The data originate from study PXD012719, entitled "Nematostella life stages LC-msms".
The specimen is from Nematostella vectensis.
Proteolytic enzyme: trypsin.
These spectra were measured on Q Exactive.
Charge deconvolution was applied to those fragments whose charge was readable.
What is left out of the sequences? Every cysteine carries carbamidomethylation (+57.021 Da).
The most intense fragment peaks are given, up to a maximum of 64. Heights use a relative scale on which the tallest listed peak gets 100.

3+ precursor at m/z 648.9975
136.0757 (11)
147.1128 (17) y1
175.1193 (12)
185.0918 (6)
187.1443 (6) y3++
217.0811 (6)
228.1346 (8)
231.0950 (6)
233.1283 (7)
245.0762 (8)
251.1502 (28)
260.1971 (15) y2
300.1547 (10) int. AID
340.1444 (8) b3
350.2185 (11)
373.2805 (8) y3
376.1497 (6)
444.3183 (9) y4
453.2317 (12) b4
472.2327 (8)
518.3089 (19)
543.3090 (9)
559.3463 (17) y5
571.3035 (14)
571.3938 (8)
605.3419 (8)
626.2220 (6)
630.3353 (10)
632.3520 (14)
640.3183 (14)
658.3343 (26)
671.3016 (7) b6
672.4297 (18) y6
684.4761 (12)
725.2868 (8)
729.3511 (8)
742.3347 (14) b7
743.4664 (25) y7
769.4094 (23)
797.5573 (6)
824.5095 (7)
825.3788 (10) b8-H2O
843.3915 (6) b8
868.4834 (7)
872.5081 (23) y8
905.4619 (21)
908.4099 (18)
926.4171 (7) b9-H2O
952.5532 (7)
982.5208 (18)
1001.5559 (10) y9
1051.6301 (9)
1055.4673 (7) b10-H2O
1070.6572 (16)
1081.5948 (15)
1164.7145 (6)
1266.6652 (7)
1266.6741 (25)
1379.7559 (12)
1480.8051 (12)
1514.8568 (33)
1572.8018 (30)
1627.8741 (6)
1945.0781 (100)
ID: MAHLSMATTEEAIDALIK, probability 99%
Theoretical neutral mass: 1943.9696 Da
Mass error: +0.5 ppm
Intensity explained: 26%
Observed mass: 1943.971 Da